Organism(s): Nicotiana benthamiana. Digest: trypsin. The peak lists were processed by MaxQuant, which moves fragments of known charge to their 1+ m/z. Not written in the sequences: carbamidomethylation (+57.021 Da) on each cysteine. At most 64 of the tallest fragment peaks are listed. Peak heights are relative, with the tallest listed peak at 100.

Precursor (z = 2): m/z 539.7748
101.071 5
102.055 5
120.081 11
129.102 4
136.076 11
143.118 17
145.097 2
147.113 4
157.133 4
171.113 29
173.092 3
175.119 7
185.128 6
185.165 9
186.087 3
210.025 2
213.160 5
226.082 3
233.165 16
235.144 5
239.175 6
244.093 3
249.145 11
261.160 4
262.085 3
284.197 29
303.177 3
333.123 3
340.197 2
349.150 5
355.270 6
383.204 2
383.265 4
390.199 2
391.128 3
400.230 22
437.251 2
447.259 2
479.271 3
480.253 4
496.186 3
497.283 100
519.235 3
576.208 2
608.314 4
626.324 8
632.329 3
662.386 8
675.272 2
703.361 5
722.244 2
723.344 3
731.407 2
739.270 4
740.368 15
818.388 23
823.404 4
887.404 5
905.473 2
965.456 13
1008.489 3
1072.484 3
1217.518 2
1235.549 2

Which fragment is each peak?
Imm-E: 102.055
Imm-F: 120.081
y1-H2O: 129.102
y1: 147.113
a2: 233.165
b2: 261.160
y3: 390.199
y4: 519.235
y5: 632.329
y6: 703.361
y7: 818.388
y8: 965.456

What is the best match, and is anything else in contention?
IFDAIENEK (confidence 0.99)

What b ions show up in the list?
b2.